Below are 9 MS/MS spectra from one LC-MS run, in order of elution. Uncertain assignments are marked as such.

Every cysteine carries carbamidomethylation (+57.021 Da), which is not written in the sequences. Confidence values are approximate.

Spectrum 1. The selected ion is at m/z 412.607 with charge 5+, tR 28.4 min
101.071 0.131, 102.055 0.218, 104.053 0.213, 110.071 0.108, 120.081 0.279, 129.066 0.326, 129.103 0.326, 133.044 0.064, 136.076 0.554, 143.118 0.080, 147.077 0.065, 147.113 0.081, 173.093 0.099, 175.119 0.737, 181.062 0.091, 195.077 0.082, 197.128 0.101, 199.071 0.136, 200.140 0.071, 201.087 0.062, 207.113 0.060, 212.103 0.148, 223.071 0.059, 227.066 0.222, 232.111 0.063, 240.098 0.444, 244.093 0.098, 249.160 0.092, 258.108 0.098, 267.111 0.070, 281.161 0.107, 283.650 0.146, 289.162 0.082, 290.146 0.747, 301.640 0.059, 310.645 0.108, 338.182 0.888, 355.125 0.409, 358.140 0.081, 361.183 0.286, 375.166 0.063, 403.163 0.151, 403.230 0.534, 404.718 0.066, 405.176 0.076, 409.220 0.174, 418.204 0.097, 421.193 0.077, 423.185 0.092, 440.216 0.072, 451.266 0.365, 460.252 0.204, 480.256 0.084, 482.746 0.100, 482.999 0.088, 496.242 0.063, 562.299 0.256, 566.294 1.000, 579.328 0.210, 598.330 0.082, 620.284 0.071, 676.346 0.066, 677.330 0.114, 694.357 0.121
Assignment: not identified
Observed mass: 2057.999 Da

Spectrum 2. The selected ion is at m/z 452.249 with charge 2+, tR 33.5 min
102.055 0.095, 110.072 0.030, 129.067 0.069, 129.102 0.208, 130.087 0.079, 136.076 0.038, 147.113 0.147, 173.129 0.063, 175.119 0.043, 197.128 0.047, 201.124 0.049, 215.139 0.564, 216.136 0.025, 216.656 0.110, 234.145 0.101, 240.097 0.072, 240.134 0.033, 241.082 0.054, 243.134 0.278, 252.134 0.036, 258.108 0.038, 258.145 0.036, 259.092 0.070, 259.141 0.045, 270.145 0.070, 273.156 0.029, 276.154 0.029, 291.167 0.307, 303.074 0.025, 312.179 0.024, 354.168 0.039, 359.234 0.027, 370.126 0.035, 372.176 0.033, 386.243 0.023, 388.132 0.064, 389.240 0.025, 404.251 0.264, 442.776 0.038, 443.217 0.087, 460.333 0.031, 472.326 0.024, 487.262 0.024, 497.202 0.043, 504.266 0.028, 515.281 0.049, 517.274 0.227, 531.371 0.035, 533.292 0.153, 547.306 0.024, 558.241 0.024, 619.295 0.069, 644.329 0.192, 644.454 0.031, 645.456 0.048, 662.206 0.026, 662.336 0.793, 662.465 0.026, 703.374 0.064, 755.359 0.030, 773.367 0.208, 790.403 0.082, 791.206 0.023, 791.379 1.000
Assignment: unassigned
Observed mass: 902.483 Da

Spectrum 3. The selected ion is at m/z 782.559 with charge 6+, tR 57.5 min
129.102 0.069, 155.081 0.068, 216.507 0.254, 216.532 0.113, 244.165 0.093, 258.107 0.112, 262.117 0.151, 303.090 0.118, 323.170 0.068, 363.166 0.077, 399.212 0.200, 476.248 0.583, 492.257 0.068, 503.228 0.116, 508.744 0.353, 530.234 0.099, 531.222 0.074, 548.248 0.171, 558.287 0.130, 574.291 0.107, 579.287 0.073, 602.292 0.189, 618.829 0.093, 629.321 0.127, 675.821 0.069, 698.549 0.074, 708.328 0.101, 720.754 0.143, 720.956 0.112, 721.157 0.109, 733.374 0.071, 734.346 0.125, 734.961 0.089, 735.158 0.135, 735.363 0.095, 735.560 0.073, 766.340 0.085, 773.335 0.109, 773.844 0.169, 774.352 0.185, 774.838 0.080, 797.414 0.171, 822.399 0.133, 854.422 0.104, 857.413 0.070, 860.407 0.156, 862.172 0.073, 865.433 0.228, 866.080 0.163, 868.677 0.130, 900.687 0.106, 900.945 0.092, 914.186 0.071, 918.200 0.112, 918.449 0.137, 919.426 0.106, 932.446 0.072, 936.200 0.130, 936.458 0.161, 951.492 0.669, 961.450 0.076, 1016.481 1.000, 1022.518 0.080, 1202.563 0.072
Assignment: unassigned
Observed mass: 4689.310 Da

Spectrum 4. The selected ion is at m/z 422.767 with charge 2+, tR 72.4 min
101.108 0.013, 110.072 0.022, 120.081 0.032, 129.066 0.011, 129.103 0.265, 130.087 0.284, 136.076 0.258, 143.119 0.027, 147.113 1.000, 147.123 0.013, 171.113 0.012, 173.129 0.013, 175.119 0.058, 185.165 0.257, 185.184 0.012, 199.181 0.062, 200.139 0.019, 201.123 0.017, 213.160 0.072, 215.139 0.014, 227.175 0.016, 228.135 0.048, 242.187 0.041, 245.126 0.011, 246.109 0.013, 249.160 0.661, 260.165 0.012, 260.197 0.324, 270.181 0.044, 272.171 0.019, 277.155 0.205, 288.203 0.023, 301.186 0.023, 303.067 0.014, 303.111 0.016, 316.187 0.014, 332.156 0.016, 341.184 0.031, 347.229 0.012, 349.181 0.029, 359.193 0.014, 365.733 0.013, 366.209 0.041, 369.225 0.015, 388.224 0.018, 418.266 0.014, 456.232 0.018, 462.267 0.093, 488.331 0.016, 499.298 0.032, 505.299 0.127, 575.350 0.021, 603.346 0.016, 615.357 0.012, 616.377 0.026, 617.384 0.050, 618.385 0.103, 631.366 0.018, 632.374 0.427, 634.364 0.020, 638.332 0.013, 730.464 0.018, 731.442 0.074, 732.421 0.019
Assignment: LVGIISSR, 0.95
Formula: C37H69N11O11; Monoisotopic mass: 843.5178 Da; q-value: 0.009; Observed mass: 843.519 Da
Marked peaks:
101.108 0.013 ?, 110.072 0.022 ?, 120.081 0.032 ?, 129.066 0.011 ?, 129.103 0.265 ?, 130.087 0.284 ?, 136.076 0.258 ?, 143.119 0.027 ?, 147.113 1.000 ?, 147.123 0.013 ?, 171.113 0.012 ?, 173.129 0.013 ?, 175.119 0.058 y1, 185.165 0.257 a2, 185.184 0.012 ?, 199.181 0.062 ?, 200.139 0.019 ?, 201.123 0.017 ?, 213.160 0.072 b2, 215.139 0.014 ?, 227.175 0.016 ?, 228.135 0.048 ?, 242.187 0.041 a3, 245.126 0.011 y2-17, 246.109 0.013 ?, 249.160 0.661 ?, 260.165 0.012 ?, 260.197 0.324 ?, 270.181 0.044 b3, 272.171 0.019 ?, 277.155 0.205 ?, 288.203 0.023 ?, 301.186 0.023 ?, 303.067 0.014 ?, 303.111 0.016 ?, 316.187 0.014 ?, 332.156 0.016 y3-17, 341.184 0.031 ?, 347.229 0.012 ?, 349.181 0.029 y3, 359.193 0.014 ?, 365.733 0.013 ?, 366.209 0.041 ?, 369.225 0.015 ?, 388.224 0.018 ?, 418.266 0.014 ?, 456.232 0.018 ?, 462.267 0.093 y4, 488.331 0.016 ?, 499.298 0.032 ?, 505.299 0.127 ?, 575.350 0.021 y5, 603.346 0.016 ?, 615.357 0.012 ?, 616.377 0.026 ?, 617.384 0.050 ?, 618.385 0.103 ?, 631.366 0.018 ?, 632.374 0.427 y6, 634.364 0.020 ?, 638.332 0.013 ?, 730.464 0.018 ?, 731.442 0.074 y7, 732.421 0.019 ?

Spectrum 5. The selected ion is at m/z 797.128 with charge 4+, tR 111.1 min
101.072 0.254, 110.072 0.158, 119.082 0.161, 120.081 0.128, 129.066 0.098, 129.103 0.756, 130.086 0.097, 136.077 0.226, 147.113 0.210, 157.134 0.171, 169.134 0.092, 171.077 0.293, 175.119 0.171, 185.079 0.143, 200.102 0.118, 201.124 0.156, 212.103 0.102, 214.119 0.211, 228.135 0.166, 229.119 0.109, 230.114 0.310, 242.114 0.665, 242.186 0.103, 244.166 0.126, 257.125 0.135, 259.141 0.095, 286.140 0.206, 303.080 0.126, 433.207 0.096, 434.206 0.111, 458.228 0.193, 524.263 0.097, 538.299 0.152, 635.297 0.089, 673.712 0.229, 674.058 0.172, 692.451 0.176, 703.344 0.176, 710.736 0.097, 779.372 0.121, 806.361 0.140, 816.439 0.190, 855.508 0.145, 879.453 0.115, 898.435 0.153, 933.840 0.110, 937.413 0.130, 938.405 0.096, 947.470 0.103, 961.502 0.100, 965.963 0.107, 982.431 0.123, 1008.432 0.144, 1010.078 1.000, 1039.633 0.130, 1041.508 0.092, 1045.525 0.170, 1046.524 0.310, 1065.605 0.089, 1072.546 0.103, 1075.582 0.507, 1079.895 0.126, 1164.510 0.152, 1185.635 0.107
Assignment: unidentified
Observed mass: 3184.483 Da

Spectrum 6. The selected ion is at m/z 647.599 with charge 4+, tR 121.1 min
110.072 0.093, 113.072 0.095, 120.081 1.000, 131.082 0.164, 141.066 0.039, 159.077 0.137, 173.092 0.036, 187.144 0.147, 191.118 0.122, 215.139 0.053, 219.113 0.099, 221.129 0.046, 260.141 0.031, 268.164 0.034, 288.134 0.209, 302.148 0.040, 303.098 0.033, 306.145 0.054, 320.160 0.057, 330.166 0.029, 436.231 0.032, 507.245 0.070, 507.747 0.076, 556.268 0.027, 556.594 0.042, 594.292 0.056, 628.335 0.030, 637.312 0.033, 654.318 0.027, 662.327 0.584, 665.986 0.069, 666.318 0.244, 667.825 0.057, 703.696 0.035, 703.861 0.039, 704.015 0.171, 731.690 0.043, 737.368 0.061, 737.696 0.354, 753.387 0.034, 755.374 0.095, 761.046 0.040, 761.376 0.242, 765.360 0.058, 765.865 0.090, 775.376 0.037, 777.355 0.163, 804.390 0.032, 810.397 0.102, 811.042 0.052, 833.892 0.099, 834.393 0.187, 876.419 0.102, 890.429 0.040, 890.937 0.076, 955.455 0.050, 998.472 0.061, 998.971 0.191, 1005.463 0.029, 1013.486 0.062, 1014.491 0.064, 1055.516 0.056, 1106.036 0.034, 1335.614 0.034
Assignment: unknown
Observed mass: 2586.367 Da

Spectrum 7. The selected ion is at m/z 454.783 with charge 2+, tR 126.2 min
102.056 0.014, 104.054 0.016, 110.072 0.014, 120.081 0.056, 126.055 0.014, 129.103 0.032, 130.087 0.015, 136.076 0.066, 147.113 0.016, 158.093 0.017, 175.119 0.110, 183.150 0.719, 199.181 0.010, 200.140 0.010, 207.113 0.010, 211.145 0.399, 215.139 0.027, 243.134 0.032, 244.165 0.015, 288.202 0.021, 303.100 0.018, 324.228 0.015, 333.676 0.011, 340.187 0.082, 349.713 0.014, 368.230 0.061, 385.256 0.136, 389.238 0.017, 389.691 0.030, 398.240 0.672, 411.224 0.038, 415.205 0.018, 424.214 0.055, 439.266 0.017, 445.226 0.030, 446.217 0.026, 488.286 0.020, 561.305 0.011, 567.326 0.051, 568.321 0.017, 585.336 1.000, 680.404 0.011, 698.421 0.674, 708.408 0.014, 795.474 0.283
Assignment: no reliable match
Observed mass: 907.551 Da

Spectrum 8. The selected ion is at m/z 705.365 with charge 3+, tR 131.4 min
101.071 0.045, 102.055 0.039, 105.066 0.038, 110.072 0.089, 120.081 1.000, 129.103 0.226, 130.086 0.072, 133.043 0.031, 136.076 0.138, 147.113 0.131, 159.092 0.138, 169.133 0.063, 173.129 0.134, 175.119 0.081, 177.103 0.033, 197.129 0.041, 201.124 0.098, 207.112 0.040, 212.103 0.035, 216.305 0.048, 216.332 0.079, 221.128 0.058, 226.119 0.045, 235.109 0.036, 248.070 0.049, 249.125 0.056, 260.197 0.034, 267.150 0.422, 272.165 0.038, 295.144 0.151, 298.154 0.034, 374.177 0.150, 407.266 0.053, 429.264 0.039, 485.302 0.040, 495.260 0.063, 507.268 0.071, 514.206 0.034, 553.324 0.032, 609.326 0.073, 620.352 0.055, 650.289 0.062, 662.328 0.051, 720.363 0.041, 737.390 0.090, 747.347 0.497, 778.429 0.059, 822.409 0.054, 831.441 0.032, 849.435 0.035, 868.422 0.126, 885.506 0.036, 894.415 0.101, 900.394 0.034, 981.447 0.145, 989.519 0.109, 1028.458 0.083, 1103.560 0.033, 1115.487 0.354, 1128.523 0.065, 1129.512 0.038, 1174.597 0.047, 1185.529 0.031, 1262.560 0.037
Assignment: DKKLPVGFTFSFPCQQSK, 0.90
Formula: C97H148N24O27S; Monoisotopic mass: 2113.0666 Da; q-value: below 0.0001; Observed mass: 2113.073 Da
Marked peaks:
101.071 0.045 immonium Q, 102.055 0.039 ?, 105.066 0.038 ?, 110.072 0.089 ?, 120.081 1.000 immonium F, 129.103 0.226 y1-18, 130.086 0.072 y1-17, 133.043 0.031 immonium C(cam), 136.076 0.138 ?, 147.113 0.131 y1, 159.092 0.138 ?, 169.133 0.063 ?, 173.129 0.134 ?, 175.119 0.081 ?, 177.103 0.033 ?, 197.129 0.041 ?, 201.124 0.098 ?, 207.112 0.040 ?, 212.103 0.035 ?, 216.305 0.048 ?, 216.332 0.079 ?, 221.128 0.058 ?, 226.119 0.045 b2-18, 235.109 0.036 ?, 248.070 0.049 ?, 249.125 0.056 ?, 260.197 0.034 ?, 267.150 0.422 ?, 272.165 0.038 ?, 295.144 0.151 ?, 298.154 0.034 ?, 374.177 0.150 y6(2+), 407.266 0.053 ?, 429.264 0.039 ?, 485.302 0.040 ?, 495.260 0.063 ?, 507.268 0.071 ?, 514.206 0.034 internal PCQQ, 553.324 0.032 ?, 609.326 0.073 ?, 620.352 0.055 ?, 650.289 0.062 y5, 662.328 0.051 ?, 720.363 0.041 ?, 737.390 0.090 ?, 747.347 0.497 y6, 778.429 0.059 ?, 822.409 0.054 ?, 831.441 0.032 ?, 849.435 0.035 ?, 868.422 0.126 b15-17(2+), 885.506 0.036 ?, 894.415 0.101 y7, 900.394 0.034 ?, 981.447 0.145 y8, 989.519 0.109 ?, 1028.458 0.083 ?, 1103.560 0.033 ?, 1115.487 0.354 ?, 1128.523 0.065 y9, 1129.512 0.038 ?, 1174.597 0.047 ?, 1185.529 0.031 ?, 1262.560 0.037 ?

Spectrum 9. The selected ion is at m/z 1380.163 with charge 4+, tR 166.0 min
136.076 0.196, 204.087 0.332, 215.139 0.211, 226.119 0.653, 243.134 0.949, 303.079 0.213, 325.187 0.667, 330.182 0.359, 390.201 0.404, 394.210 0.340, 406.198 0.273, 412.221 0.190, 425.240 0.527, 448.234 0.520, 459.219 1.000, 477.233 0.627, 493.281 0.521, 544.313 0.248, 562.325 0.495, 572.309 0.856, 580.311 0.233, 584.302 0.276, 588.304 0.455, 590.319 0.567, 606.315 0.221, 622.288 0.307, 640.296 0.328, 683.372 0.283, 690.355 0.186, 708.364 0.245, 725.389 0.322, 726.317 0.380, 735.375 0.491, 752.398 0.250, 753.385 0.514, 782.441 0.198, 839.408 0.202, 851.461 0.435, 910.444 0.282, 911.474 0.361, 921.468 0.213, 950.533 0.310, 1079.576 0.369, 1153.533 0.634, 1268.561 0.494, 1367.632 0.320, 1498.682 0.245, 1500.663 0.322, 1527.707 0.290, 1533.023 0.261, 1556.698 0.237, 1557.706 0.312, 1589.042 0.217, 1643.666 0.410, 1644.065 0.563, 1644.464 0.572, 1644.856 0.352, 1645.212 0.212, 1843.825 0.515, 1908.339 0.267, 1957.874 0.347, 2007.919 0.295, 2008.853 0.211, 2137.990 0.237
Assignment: no confident match
Observed mass: 5516.623 Da

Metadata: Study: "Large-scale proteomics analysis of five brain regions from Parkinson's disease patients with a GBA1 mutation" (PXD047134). Derived from Homo sapiens. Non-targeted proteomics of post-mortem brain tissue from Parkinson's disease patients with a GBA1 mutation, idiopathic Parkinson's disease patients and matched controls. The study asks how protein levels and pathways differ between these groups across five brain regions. Sample details: material: brain tissue; clinical group: idiopathic Parkinson's disease. For digestion, trypsin was used. Setup: Q Exactive HF, HCD.